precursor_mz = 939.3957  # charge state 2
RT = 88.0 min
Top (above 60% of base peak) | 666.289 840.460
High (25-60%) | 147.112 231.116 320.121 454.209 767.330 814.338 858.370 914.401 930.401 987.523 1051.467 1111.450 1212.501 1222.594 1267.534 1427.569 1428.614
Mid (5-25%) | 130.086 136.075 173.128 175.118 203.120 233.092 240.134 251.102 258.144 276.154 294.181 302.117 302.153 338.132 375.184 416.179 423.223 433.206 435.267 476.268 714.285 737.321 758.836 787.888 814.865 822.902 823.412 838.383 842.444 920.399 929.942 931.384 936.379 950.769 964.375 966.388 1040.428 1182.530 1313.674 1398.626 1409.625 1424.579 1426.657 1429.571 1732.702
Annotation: y1-NH3 at 130.086, Y immonium at 136.075, y1 at 147.112, b2-H2O at 233.092, b2 at 251.102, y2 at 294.181, b3-H2O at 320.121, b3 at 338.132, b4-H2O at 433.206, y3 at 454.209, y5 at 666.289, y11++ at 714.285, y6 at 767.330, y13++ at 814.338, y7 at 914.401, prec-H2O++ at 930.401, a8 at 936.379, b8 at 964.375, y8 at 1051.467, b9 at 1111.450, b10 at 1212.501, y10 at 1267.534, b12 at 1424.579, y11 at 1427.569
Candidate: YSSIC(+57.02)SEHFTPDC(+57.02)FK, high
Theoretical neutral mass: 1876.7760 Da
Precursor mass error: +0.4 ppm
Matched intensity: 50%
Backbone bonds with an ion: 11 of 14
Protein: THAP domain-containing protein 1 (THAP1, Q9NVV9)
Residues: 50-64
Taxon: Homo sapiens
Neutral mass: 1876.777 Da
Order not fixed by the main ion series: Y1-S2, S6-E7, P11-D12

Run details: The sample under study is from Homo sapiens. Sample details: strain: K562; treatment: none (nuclear proteome); extract: nuclear extract, FASP digest; method: label-free, SAX fractionation; fraction: SAX pH 6. Peptides were generated by digestion with trypsin. Peptide fragmentation: HCD.